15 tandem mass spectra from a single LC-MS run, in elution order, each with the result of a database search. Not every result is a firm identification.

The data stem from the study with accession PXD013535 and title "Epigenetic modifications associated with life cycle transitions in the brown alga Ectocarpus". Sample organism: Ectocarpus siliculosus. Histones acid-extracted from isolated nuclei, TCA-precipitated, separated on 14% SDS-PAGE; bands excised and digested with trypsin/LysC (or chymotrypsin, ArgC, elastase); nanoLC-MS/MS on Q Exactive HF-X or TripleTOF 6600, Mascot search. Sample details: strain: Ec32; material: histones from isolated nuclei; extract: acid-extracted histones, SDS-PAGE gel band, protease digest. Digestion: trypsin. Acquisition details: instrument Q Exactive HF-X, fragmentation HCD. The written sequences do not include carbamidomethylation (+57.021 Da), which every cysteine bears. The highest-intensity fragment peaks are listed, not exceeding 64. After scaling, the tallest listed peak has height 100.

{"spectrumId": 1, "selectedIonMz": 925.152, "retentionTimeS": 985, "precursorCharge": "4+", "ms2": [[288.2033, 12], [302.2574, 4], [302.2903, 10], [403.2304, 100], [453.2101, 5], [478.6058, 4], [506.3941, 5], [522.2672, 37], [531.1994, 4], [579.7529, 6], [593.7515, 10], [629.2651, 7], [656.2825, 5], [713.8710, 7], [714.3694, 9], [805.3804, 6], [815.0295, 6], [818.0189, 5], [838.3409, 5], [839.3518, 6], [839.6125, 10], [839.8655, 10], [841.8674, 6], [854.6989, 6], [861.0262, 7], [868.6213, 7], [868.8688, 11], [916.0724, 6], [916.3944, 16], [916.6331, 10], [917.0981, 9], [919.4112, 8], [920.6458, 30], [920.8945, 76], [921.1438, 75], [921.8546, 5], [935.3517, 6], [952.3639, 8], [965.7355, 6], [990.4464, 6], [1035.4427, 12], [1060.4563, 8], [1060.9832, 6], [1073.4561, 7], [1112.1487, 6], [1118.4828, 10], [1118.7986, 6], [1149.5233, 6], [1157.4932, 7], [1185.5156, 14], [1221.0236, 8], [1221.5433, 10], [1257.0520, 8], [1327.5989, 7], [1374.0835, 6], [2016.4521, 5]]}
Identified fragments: b10 2+ (593.7515), b11 2+ (629.2651), b12-NH3 2+ (656.2825), b25 3+ (818.0189), b7 (838.3409), b7 isotope (839.3518), y16 2+ (841.8674), y28 3+ (916.0724), y8 (919.4112), parent-H2O 4+ (920.6458), parent-NH3 4+ (920.8945), parent-NH3 4+ isotope (921.1438), b8-NH3 (935.3517), b8 (952.3639), y9 (990.4464), y33 3+ (1118.7986), y24 2+ (1185.5156), y25 2+ (1221.0236)
Rank 1: EVDHNNENPHAAGGHGGQGHGGQGHQQADQNSEQAK
Assignment confidence: 90%
Next best: n/a
Modifications: none; Monoisotopic mass: 3696.5783 Da; Bonds covered: 10 of 35; Taxon: Ectocarpus siliculosus

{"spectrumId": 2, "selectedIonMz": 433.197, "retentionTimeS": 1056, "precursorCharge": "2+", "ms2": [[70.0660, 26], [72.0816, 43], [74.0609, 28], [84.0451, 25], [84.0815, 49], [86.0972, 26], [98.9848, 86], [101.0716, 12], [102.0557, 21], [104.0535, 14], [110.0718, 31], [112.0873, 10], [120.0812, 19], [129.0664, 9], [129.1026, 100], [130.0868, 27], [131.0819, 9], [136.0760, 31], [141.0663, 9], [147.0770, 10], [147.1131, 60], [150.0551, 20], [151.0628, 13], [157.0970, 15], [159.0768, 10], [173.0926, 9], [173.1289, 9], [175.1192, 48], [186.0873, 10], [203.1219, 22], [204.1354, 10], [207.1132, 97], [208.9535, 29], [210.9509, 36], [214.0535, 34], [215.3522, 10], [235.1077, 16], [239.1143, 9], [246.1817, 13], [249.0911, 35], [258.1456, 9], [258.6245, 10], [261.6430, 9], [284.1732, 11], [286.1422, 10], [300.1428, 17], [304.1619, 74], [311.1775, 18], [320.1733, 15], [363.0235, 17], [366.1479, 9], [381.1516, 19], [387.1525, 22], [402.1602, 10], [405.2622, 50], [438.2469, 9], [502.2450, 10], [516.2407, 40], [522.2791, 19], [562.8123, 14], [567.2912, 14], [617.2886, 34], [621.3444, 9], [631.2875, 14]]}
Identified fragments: imm E-H2O (84.0451), imm K-NH3 (84.0815), imm E (102.0557), imm M (104.0535), imm H (110.0718), imm F (120.0812), y1-H2O (129.1026), y1-NH3 (130.0868), y1 (147.1131), a2 (207.1132), b2 (235.1077), y2 (284.1732), y4-CH4SO (438.2469), y4 (502.2450), y5-CH4SO (567.2912), y5 (631.2875)
Rank 1: SFEAM(ox)HK
Assignment confidence: 55%
Next best: n/a

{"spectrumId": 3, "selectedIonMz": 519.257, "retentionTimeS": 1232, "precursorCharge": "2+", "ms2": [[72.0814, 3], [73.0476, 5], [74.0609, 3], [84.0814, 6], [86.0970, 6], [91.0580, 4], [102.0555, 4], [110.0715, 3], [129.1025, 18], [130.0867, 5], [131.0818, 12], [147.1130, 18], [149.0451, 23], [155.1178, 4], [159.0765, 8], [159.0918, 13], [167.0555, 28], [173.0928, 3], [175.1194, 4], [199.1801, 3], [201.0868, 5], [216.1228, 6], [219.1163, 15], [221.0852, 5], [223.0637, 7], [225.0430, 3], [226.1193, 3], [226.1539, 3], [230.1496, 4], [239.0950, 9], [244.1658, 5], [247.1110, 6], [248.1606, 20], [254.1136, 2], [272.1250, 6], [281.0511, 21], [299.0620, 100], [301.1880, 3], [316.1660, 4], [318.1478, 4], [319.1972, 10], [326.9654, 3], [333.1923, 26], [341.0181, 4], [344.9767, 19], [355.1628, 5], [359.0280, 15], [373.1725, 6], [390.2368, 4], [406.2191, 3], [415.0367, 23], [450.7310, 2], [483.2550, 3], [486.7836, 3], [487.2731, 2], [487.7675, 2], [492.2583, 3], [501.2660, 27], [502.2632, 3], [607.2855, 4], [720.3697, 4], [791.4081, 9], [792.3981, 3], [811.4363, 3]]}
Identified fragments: imm V (72.0814), imm K-NH3 (84.0814), imm L/I (86.0970), y1-H2O (129.1025), y1-NH3 (130.0867), y1 (147.1130), a2 (219.1163), b2 (247.1110), b3 (318.1478), y4 (492.2583), y5 (607.2855), y6 (720.3697), y7 (791.4081)
Rank 1: M(ox)VAIDGCKK
Assignment confidence: 70%
Next best: n/a

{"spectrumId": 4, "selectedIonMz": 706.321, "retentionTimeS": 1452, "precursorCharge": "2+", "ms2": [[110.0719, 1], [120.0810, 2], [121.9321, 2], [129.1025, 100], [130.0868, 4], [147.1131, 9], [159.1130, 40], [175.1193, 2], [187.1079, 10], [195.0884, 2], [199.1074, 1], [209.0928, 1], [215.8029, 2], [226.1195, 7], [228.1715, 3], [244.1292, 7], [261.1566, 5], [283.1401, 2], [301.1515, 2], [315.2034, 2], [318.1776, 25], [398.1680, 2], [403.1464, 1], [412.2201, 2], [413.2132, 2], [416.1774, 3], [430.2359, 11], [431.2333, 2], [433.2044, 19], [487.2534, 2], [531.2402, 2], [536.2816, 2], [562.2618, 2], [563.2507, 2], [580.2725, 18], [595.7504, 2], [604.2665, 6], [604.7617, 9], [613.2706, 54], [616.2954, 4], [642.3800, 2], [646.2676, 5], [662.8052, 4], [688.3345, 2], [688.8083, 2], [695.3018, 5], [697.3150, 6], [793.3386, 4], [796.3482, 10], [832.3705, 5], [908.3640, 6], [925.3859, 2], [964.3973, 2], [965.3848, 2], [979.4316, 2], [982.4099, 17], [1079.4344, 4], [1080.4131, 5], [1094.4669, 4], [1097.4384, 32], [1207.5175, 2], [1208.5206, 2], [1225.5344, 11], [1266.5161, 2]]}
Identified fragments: nothing assigned
Rank 1: unknown

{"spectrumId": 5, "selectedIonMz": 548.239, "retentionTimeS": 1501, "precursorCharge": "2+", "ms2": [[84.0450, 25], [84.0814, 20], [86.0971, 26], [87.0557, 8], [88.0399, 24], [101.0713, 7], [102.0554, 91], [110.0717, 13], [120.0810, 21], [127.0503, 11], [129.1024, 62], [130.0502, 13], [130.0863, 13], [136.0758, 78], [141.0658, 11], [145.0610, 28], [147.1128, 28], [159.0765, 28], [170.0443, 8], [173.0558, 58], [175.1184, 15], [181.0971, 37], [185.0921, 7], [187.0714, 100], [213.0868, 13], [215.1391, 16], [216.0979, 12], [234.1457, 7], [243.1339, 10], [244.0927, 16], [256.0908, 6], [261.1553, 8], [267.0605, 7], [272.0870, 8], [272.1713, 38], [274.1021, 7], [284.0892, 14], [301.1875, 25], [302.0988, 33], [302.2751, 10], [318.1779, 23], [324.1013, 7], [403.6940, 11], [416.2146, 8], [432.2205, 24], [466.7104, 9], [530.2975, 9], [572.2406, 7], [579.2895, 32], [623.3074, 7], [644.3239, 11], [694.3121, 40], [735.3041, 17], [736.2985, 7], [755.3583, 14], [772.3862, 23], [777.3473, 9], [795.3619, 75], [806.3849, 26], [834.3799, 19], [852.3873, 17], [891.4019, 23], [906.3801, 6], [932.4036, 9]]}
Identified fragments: imm E-H2O (84.0450), imm K-NH3 (84.0814), imm D (88.0399), imm Q (101.0713), imm E (102.0554), y1-H2O (129.1024), y1-NH3 (130.0863), imm Y (136.0758), y1 (147.1128), y3 (301.1875), b2 (324.1013), y4 (416.2146), y8 2+ (466.7104), y6 (644.3239), y7-NH3 (755.3583), y7 (772.3862)
Rank 1: YCQEVDGPK
Assignment confidence: 85%
Next best: n/a
Modifications: only the fixed ones; Monoisotopic mass: 1094.4703 Da; Bonds covered: 6 of 8; Taxon: Ectocarpus siliculosus

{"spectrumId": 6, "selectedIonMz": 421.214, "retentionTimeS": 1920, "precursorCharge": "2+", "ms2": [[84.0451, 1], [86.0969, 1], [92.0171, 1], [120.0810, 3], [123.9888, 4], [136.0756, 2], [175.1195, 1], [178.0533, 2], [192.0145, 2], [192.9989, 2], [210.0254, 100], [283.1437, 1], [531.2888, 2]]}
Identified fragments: imm E-H2O (84.0451), imm F (120.0810), imm Y (136.0756), y1 (175.1195), a2 (283.1437), y5 (531.2888)
Rank 1: FYGAVER
Assignment confidence: 60%
Next best: n/a

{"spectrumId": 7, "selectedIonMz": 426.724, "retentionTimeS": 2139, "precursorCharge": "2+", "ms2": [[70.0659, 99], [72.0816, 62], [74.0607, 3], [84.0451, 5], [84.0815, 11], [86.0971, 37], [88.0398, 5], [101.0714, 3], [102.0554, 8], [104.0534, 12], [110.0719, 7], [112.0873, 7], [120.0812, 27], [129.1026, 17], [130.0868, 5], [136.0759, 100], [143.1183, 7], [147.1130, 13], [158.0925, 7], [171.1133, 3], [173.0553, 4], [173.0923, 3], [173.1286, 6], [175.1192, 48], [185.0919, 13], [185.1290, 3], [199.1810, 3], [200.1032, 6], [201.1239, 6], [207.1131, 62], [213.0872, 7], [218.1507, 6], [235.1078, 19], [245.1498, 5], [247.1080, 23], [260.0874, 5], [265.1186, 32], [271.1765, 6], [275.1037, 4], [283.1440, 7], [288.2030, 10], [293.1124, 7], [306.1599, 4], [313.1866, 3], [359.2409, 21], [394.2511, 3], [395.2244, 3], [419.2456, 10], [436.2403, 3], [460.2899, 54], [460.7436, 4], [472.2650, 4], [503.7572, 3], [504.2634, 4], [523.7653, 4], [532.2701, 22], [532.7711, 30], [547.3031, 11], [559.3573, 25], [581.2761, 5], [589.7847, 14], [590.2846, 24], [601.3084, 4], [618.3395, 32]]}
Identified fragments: imm Q-NH3 (84.0451), imm L/I (86.0971), imm Q (101.0714), imm M (104.0534), imm R-NH3 (112.0873), imm Y (136.0759), y1-NH3 (158.0925), y1 (175.1192), a2 (207.1131), b2 (235.1078), y2 (306.1599), internal AQL (313.1866), y3 (419.2456), y4 (547.3031), y5-NH3 (601.3084), y5 (618.3395)
Rank 1: AYAQLMR
Assignment confidence: 80%
Next best: n/a

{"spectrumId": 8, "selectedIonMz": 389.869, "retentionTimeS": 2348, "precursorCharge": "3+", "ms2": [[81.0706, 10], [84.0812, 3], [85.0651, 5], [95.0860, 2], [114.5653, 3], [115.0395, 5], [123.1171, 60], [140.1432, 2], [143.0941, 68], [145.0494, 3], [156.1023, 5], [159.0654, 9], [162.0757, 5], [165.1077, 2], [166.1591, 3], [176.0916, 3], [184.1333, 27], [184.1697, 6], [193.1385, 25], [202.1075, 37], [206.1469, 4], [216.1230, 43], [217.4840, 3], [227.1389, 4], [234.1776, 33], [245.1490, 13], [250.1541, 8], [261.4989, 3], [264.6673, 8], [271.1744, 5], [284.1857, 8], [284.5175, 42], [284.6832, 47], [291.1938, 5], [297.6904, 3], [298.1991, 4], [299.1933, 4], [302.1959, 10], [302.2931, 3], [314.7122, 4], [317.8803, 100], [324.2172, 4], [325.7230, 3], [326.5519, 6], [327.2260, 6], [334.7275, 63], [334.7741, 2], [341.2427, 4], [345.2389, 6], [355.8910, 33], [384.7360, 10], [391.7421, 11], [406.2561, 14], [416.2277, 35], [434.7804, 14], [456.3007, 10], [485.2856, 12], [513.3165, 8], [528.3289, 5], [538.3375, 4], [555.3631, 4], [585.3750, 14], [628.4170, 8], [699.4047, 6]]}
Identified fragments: nothing assigned
Rank 1: no peptide assigned

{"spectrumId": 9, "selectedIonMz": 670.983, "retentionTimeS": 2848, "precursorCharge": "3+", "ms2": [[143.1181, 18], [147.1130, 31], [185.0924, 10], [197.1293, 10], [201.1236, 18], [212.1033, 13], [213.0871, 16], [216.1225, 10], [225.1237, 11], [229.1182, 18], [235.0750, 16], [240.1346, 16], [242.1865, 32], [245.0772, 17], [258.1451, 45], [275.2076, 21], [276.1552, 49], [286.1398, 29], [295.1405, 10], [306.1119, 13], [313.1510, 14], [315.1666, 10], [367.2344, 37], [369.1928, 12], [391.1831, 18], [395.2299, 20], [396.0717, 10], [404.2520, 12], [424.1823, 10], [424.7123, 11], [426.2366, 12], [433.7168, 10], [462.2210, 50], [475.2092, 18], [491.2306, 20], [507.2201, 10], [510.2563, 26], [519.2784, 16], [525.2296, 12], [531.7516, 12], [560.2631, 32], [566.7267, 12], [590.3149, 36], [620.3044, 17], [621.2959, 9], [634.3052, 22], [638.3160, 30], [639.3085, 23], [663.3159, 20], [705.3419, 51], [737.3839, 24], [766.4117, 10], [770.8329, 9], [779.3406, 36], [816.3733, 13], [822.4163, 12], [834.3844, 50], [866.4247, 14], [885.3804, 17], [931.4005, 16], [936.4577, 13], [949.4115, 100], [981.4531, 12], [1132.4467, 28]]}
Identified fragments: nothing assigned
Rank 1: not identified

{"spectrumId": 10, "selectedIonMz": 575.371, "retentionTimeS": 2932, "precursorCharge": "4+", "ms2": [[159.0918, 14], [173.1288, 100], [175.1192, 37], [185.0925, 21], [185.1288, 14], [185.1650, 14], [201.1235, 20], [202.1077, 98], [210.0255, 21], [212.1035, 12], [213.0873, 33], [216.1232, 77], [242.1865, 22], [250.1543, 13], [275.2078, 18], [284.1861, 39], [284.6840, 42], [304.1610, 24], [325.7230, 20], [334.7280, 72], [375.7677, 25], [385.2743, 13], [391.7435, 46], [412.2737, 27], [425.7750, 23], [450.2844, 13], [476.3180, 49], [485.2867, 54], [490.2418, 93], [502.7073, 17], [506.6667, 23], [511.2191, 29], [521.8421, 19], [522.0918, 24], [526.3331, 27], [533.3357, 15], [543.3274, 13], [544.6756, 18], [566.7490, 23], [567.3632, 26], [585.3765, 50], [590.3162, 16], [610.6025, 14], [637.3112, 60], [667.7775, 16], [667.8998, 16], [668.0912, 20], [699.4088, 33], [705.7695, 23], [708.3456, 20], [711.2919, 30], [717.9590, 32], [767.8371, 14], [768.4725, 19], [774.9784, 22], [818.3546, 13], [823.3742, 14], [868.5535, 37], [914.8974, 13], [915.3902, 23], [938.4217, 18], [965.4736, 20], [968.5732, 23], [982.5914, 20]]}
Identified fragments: nothing assigned
Rank 1: not identified

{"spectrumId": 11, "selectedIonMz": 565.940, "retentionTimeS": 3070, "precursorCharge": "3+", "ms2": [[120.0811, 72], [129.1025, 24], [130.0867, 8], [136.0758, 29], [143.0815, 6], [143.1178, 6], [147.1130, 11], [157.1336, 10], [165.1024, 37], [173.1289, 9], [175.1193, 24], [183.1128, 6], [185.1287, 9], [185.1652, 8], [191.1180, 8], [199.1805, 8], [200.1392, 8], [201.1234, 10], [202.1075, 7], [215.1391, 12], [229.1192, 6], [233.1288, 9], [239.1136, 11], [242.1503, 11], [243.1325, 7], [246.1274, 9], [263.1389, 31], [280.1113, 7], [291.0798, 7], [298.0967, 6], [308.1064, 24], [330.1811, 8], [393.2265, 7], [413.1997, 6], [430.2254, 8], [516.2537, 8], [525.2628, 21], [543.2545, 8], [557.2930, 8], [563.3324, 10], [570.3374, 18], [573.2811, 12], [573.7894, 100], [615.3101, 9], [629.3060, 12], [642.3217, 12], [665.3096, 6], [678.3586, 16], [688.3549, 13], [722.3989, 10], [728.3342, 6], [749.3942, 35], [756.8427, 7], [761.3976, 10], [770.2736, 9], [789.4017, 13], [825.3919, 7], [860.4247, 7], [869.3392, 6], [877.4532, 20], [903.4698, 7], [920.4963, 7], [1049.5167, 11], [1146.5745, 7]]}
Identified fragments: nothing assigned
Rank 1: no peptide assigned

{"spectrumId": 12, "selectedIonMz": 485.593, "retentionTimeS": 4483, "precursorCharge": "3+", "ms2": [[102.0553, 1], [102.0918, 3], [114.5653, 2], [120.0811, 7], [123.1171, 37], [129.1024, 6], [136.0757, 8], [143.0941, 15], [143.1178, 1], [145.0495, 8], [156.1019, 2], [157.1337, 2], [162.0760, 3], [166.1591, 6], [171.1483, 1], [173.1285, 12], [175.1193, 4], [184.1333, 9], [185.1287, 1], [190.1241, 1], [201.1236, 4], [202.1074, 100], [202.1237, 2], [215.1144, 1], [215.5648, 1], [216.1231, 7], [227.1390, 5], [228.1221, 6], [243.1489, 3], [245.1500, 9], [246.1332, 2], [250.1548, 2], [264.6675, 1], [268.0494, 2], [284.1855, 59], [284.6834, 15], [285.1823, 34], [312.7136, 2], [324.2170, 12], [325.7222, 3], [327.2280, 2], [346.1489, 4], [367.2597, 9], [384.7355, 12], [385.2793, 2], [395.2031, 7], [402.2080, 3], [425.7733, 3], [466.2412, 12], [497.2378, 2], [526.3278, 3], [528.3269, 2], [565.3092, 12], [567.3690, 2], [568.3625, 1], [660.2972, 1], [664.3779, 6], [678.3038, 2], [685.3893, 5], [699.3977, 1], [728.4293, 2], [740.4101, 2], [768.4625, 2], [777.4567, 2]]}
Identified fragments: nothing assigned
Rank 1: no confident match

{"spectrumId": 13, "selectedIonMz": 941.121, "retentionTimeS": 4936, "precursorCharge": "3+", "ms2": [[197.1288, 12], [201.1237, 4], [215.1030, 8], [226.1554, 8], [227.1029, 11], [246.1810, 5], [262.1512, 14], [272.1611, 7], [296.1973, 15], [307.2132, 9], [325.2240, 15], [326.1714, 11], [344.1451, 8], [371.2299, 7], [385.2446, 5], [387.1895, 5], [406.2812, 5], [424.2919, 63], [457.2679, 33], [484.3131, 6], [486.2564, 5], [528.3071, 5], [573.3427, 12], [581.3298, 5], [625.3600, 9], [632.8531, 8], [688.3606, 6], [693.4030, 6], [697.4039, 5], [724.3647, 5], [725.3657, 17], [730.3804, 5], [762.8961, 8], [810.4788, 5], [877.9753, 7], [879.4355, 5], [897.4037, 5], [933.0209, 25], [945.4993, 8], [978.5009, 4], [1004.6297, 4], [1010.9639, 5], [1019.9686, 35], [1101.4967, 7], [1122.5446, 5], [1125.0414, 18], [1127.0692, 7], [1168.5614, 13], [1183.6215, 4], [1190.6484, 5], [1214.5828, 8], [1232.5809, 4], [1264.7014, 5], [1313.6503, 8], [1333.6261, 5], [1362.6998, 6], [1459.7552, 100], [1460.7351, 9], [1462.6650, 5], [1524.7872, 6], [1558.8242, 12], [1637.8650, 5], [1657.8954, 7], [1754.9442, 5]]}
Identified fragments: nothing assigned
Rank 1: no confident match
Several fragments fit a peptide of similar m/z: KPVVPGDVLVMEMELVK (2+, m/z 942.02): b2 (226.1554), y2 (246.1810), b3 (325.2240), b4 (424.2919), y7 (879.4355), y8 (978.5009), y10 (1190.6484), b12 (1264.7014), y12 (1362.6998), y13 (1459.7552), b14 (1524.7872), y14 (1558.8242), b15 (1637.8650), y15 (1657.8954), y16 (1754.9442)

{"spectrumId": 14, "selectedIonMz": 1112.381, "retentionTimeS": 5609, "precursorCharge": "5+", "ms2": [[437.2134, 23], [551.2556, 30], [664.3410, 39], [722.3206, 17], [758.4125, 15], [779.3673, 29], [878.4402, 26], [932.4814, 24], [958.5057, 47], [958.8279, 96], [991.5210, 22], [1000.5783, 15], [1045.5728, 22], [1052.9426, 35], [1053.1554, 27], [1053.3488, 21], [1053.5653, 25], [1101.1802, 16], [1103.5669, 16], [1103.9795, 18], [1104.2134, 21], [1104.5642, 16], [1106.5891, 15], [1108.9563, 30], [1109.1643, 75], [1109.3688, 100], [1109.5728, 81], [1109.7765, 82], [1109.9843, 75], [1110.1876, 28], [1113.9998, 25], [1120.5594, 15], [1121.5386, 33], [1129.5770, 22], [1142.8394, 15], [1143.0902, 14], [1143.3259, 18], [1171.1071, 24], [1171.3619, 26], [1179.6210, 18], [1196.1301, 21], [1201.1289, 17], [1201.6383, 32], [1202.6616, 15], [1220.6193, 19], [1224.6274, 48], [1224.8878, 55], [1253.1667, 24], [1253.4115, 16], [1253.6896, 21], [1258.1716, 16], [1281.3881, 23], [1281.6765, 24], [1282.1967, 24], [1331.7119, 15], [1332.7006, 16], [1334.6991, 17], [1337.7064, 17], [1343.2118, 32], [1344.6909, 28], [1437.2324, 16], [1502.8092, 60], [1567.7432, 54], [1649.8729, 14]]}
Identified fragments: nothing assigned
Rank 1: no peptide assigned

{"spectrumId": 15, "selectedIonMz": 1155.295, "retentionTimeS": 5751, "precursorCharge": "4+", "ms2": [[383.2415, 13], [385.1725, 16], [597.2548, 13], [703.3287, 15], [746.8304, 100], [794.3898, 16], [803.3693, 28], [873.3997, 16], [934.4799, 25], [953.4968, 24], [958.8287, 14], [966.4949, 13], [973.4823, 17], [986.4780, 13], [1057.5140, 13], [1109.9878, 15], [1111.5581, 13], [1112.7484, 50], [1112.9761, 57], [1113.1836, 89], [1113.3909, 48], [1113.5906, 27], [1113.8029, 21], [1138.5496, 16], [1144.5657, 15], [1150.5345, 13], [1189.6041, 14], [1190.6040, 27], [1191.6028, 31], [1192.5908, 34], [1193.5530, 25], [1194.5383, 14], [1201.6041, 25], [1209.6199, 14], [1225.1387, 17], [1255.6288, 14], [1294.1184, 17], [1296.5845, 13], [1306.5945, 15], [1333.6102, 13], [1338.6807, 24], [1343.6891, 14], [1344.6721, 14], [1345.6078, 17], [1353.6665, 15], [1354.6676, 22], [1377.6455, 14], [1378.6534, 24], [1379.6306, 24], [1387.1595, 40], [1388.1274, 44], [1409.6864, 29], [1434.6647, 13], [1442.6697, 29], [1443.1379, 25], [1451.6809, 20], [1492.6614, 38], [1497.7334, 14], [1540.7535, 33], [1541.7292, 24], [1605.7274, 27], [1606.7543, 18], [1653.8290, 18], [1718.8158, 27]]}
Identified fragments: nothing assigned
Rank 1: unknown